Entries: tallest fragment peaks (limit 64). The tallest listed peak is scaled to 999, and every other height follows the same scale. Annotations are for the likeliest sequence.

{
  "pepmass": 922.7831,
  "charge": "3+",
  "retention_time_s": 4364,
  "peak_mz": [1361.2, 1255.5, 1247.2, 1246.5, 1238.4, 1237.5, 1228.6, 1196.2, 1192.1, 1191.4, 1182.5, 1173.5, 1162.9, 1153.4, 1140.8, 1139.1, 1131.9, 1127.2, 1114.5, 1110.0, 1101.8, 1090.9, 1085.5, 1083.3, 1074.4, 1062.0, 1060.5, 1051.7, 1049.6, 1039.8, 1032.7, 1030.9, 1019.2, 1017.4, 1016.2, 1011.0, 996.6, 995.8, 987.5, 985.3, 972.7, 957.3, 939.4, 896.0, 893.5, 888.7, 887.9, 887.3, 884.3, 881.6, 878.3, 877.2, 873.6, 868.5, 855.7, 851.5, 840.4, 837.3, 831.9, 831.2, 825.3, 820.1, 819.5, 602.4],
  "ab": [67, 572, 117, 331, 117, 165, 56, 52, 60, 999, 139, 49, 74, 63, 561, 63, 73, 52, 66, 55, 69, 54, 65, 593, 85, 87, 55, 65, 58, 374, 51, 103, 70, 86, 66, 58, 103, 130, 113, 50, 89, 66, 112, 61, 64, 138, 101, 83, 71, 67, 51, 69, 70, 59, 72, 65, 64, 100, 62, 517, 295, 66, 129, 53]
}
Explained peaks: 831.2 (y15 2+) | 888.7 (y16 2+) | 939.4 (y17 2+) | 995.8 (y18 2+) | 1039.8 (y19 2+) | 1083.3 (y20 2+) | 1140.8 (y21 2+) | 1191.4 (y22 2+) | 1255.5 (y23 2+) | 837.3 (y23 3+)
Matches:
* [Carbamidomethyl]-SLQTDSSNTDTALATLEEALSEKER	0.30
* none of these	0.70
Neutral mass: 2765.327 Da

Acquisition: Species in the dataset: Mus musculus and Rattus norvegicus. Recorded for this sample: material: brain membrane fraction; treatment: affinity purification with anti-RTN4R; method: Orbitrap Elite, CID top10. Proteins were cut into peptides with trypsin. Fragments were measured at unit resolution, so match them within 0.5 m/z.